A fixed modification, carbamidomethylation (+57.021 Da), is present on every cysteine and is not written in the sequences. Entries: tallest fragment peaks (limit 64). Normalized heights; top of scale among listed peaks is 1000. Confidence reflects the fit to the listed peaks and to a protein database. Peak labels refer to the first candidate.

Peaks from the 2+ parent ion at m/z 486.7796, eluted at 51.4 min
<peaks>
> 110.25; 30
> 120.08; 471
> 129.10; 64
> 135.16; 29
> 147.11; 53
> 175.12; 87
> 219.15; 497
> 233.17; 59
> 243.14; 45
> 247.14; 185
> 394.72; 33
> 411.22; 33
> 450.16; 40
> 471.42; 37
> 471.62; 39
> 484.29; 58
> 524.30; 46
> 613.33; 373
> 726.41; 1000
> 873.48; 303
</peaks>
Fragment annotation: [(175.12, "y1"), (484.29, "y4"), (613.33, "y5"), (726.41, "y6"), (873.48, "y7"), (247.14, "b2"), (219.15, "a2"), (243.14, "int. LE"), (120.08, "Imm-F")]
Sequence: VFLEN[Ammonia-loss]VIR [70%] / anything else [30%]
Observed mass: 971.545 Da

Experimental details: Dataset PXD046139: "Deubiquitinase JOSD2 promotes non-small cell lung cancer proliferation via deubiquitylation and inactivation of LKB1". Sample organism: Homo sapiens. Sample conditions: material: cell lysate affinity pull-down. The digest was prepared with trypsin. Fragment spectra were generated by HCD and measured on Q Exactive Plus.